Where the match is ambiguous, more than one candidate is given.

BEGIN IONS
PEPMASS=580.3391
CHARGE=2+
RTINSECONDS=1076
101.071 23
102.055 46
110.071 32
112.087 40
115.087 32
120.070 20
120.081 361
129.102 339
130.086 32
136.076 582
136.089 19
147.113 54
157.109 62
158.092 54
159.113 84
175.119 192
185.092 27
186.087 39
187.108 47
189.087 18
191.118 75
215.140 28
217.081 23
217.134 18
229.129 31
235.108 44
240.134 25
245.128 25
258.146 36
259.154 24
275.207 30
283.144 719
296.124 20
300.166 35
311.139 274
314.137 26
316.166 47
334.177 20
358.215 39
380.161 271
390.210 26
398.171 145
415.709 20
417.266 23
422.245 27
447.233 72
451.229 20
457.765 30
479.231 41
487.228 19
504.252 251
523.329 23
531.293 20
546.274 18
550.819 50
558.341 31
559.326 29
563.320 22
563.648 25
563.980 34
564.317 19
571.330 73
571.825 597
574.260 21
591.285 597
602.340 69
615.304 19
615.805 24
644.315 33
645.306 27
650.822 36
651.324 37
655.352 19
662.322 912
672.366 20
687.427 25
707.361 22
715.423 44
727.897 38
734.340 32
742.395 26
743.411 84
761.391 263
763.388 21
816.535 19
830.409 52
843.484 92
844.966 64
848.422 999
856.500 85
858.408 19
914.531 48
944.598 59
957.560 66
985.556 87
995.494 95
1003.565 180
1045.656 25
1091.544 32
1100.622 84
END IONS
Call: RFIANLQAAR [99%]
Modifications: none; Error: +1.3 ppm; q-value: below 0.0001; Source protein: Large ribosomal subunit protein bL9 (rplI, B2URE5); Position in protein: 48-57; Taxon: Akkermansia muciniphila; Residues the ladder does not order: A4-N5
Matched peaks:
175.119 y1+
558.341 y5+
743.411 y7+
856.500 y8+
1003.565 y9+
417.266 b3+
602.340 b5+
715.423 b6+
358.215 b6++
843.484 b7+
422.245 b7++
457.765 b8++
985.556 b9+
157.109 y1-H2O+
158.092 y1-NH3+
229.129 y2-NH3+
300.166 y3-NH3+
655.352 y6-NH3+
687.427 a6+
957.560 a9+
571.330 p-H2O++
571.825 p-NH3++
101.071 imm. Q
112.087 imm. R-NH3
120.081 imm. F
Probably co-isolated: YFSVASGGGTGR (2+, m/z 579.78): b2+ 311.139, y4+ 390.210, b3+ 398.171, y5+ 447.233, y6+ 504.252, y7+ 591.285, y8+ 662.322, y9+ 761.391, y10+ 848.422, y11+ 995.494

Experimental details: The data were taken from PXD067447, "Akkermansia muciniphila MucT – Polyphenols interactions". Biological source: Akkermansia muciniphila ATCC BAA-835. Recorded for this sample: strain: MucT (ATCC BAA-835); material: cells; medium: basal medium; treatment: vehicle control; time: 12 h. The peptides come from proteins digested with trypsin. Instrument = Orbitrap Exploris 480; fragmentation = HCD.